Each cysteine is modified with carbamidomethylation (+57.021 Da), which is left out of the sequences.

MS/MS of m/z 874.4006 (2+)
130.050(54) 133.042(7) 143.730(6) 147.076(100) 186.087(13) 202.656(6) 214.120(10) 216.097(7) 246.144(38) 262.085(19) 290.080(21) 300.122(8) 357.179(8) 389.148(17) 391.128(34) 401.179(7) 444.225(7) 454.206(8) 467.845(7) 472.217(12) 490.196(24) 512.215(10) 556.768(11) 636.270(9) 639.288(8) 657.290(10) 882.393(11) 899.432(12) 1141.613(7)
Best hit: GQNTAGQEINVTCEVQ
How sure: almost certain, 99%
Modifications: only the fixed ones
Matched intensity: 90%
Backbone bonds with an ion: 8 of 15
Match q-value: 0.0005
Precursor neutral mass: 1746.787 Da
Order not fixed by the main ion series: G1-Q2, N3-T4, G6-Q7, E8-I9, N10-V11, T12-E14
Peaks accounted for: 130.050 = y1-NH3 | 133.042 = Imm-C(cam) | 147.076 = y1 | 186.087 = b2 | 214.120 = int(NV) | 216.097 = int(NT) | 246.144 = y2 | 262.085 = int(TC) | 290.080 = int(CE) | 357.179 = y3-H2O | 389.148 = int(CEV) | 391.128 = int(TCE) | 401.179 = b4 | 454.206 = b5-H2O | 472.217 = b5 | 490.196 = int(VTCE) | 512.215 = b6-NH3 | 636.270 = y5 | 639.288 = b7-H2O | 657.290 = b7 | 882.393 = b9-NH3 | 899.432 = b9

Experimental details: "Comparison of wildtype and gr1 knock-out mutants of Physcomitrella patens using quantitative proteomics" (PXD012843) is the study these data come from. Sampled organism(s): Physcomitrium patens. Recorded for this sample: material: protonema; treatment: low light; mixed genotypes: wild type background (plastid roGFP2 sensor line) and gr1 knockout. For digestion, trypsin was used. Precursors were fragmented using HCD; instrument: Q Exactive.